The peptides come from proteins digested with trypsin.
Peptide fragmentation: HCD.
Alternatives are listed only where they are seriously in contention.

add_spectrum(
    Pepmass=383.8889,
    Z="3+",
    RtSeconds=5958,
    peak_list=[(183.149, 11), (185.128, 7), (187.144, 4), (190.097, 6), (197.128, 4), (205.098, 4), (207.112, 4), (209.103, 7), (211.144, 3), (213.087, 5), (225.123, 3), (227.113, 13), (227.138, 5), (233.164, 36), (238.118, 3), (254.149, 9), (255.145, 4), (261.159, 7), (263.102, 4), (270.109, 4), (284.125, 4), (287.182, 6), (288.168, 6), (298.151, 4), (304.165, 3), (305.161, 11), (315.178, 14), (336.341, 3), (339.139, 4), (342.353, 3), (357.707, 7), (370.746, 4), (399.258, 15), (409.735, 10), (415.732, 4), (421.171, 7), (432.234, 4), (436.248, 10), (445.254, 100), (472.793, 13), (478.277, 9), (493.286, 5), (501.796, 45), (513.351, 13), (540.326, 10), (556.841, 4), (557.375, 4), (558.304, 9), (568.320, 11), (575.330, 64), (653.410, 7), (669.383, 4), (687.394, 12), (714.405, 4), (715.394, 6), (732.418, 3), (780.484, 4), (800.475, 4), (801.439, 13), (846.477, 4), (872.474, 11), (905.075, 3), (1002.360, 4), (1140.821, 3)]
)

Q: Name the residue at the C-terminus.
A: R (arginine).

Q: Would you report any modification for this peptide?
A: Negative.

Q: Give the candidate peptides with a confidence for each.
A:
- FLASRPGVFR: 99%

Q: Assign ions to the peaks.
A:
int LA	185.128
a2+	233.164
int PGV	254.149
b2+	261.159
b5++	288.168
int GVF	304.165
y2-NH3+	305.161
int ASR	315.178
y6-NH3++	357.707
y7++	409.735
y8-H2O++	436.248
y8++	445.254
y4+	478.277
y9-NH3++	493.286
y9++	501.796
b5-NH3+	558.304
b5+	575.330
y6-NH3+	714.405
y7-NH3+	801.439
y8-NH3+	872.474

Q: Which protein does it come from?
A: YfhO family protein (CT2205, Q8KAF7), residues 531 to 540.

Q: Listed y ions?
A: y4, y7, y8 and y9.

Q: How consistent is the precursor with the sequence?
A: The m/z should be 383.8891 in theory, so the error is -0.5 ppm.